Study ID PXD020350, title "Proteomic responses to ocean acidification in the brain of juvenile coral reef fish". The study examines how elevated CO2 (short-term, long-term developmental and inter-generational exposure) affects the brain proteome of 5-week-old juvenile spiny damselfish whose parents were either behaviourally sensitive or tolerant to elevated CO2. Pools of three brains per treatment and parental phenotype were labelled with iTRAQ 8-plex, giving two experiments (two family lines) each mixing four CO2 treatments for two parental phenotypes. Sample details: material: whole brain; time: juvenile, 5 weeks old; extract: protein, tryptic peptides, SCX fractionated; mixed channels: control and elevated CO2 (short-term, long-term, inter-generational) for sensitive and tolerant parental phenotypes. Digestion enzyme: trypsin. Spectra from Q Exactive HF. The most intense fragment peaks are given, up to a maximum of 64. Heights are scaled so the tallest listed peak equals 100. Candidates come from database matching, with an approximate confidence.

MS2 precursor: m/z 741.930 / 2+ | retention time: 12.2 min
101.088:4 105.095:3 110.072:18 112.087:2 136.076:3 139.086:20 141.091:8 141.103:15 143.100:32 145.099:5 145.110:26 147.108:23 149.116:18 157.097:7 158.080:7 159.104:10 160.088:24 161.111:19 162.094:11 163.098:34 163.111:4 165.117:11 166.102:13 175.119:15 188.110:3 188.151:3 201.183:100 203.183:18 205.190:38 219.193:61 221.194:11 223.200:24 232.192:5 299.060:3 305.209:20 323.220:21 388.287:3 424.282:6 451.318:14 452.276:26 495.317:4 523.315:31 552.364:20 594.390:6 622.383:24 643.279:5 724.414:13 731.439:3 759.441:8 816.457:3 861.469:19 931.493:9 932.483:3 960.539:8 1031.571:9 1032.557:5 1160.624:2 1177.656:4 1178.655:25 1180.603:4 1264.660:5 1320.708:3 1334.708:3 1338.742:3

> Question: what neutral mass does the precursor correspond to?
A neutral mass of 1481.845 Da follows from (m/z − 1.00728) × 2.

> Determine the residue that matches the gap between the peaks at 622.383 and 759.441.
Spacing 137.058 -> histidine (H), residue mass 137.059.

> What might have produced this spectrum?
  [+304.2054]-FAVHGDTK[+304.2054], high

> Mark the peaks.
110.07,imm(H)
305.21,cleaved tag
424.28,a1
451.32,y1
452.28,b1
495.32,a2
523.32,b2
552.36,y2
594.39,a3
622.38,b3
724.41,y4
759.44,b4
816.46,b5
861.47,y5
931.49,b6
960.54,y6
1031.57,y7
1032.56,b7

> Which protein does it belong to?
Tubulin polymerization-promoting protein family member 2 (A0A3Q1F4A0), residues 18 to 25; it is shared, with other genes numbering 1.

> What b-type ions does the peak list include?
b1, b2, b3, b4, b5, b6 and b7.

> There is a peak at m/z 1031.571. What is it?
Identity of m/z 1031.571: y7 - the last 7 residues (AVHGDTK), charge 1+.

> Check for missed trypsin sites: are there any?
No missed sites.